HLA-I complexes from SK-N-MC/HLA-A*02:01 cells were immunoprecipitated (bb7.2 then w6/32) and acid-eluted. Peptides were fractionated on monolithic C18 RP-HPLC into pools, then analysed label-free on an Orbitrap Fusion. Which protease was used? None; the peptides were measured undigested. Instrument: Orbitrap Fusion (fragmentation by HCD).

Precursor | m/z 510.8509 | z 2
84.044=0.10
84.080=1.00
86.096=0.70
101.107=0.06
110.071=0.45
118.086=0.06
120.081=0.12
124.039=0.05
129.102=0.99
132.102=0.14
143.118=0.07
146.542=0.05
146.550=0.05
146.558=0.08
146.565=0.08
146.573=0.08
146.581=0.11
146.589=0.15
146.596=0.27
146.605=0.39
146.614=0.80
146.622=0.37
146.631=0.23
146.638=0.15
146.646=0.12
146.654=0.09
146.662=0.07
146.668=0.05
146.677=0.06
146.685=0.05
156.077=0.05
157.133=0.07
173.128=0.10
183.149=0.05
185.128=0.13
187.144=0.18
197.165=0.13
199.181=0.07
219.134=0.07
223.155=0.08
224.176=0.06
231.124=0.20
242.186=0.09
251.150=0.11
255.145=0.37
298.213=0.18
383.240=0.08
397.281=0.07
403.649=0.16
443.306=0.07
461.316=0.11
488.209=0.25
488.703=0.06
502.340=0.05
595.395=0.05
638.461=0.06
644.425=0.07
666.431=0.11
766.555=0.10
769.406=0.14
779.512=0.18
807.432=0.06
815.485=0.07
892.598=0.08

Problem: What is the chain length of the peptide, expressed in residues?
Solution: Residue count: 9.

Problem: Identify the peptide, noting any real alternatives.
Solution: KLLALVKHV
How sure: 99%

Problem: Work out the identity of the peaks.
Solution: 84.080 = imm K-NH3 | 86.096 = imm L/I | 101.107 = a1+ | 110.071 = imm H | 118.086 = y1+ | 224.176 = b2-H2O+ | 242.186 = b2+ | 255.145 = y2+ | 298.213 = internal LLA | 383.240 = y3+ | 397.281 = internal LALV | 443.306 = b8-H2O++ | 502.340 = parent-NH3++ | 595.395 = y5+ | 638.461 = b6+ | 666.431 = y6+ | 766.555 = b7+ | 779.512 = y7+ | 892.598 = y8+

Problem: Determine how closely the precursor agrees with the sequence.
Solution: Calculation gives m/z 510.8500, hence an error of +1.7 ppm.

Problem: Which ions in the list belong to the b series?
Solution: b2, b6 and b7.

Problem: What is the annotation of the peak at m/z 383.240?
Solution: At m/z 383.240 the ion is y3+, which denotes the last 3 residues (KHV), charge 1+.